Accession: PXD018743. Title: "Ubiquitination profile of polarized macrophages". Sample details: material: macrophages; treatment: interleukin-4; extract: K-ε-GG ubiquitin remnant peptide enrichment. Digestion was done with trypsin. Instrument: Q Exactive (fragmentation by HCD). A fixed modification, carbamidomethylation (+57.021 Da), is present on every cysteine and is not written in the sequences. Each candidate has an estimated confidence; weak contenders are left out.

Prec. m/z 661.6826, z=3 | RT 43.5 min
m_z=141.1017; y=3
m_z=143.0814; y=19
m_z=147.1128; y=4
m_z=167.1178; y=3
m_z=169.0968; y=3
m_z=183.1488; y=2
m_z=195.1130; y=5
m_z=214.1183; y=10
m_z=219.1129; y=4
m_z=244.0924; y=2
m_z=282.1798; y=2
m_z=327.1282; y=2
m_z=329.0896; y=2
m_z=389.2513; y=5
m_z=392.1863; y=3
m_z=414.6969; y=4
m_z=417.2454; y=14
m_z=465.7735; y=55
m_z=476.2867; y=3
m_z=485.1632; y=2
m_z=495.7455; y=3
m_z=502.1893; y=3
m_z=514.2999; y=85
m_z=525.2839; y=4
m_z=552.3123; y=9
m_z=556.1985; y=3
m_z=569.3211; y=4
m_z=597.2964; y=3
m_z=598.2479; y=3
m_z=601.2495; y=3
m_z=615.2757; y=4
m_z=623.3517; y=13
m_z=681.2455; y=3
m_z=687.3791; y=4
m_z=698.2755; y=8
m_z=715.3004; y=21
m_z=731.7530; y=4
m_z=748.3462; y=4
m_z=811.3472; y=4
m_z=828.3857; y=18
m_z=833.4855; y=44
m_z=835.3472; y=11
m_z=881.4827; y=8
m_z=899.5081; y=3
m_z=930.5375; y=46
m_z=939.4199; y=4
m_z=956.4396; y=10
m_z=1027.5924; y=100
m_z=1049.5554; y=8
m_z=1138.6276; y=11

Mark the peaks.
- 143.08: b2
- 147.11: y1
- 167.12: int PP-CO
- 195.11: int PP
- 214.12: b3
- 244.09: int NE
- 282.18: int PLA
- 389.25: y2
- 417.25: y6++
- 465.77: y7++
- 476.29: int PPPLA
- 514.30: y8++
- 552.31: y3
- 601.25: b7
- 623.35: y4
- 687.38: int PLAYK(+114.04)
- 698.28: b8-NH3
- 715.30: b8
- 811.35: b9-NH3
- 828.39: b9
- 833.49: y6
- 930.54: y7
- 939.42: b10-NH3
- 956.44: b10
- 1027.59: y8
- 1138.63: y9-NH3

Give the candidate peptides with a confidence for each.
AAASGNENIQPPPLAYK(+114.04)K
Confidence: confident
Alternatives: none found

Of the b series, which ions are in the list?
b2, b3, b7, b8, b9 and b10.

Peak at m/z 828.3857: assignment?
The identity of the m/z 828.3857 peak is b9: the first 9 residues (AAASGNENI), charge 1+.

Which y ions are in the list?
y1, y2, y3, y4, y6, y7 and y8.